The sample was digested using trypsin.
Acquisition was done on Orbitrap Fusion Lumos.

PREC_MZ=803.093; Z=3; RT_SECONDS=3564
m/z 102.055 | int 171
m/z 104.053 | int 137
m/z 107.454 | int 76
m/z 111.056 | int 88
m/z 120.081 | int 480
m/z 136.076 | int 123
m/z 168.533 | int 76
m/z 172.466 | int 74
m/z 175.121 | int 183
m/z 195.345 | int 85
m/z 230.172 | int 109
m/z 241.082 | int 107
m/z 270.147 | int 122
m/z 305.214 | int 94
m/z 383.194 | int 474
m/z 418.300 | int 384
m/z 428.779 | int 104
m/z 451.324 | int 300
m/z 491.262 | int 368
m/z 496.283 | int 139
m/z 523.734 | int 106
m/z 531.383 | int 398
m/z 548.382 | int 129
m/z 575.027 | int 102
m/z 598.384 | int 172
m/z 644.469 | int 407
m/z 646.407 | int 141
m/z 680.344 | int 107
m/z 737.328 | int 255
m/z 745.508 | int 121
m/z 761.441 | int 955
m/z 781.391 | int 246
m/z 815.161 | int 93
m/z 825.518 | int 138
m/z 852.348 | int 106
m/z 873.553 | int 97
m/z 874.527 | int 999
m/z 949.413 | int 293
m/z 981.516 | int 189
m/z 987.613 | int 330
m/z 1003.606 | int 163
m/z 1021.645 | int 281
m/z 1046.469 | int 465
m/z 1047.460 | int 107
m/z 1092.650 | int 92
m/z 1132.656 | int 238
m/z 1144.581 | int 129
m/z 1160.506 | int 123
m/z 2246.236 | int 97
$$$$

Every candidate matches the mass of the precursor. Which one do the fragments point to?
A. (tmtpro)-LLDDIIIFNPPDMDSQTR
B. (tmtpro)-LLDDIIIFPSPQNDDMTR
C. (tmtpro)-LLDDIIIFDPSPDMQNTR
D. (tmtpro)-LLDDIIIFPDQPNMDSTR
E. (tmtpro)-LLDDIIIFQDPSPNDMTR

A - (tmtpro)-LLDDIIIFNPPDMDSQTR. How many b and y ions does each candidate match? 14 for A, 8 for B, 8 for C, 8 for D and 8 for E.

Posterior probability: 99%
Peak assignments:
* 104.053 = imm(M)
* 120.081 = imm(F)
* 175.121 = y1
* 305.214 = cleaved tag
* 418.300 = b1
* 491.262 = y4
* 523.734 = y9^2
* 531.383 = b2
* 646.407 = b3
* 737.328 = y6
* 761.441 = b4
* 852.348 = y7
* 874.527 = b5
* 949.413 = y8
* 987.613 = b6
* 1046.469 = y9
* 1160.506 = y10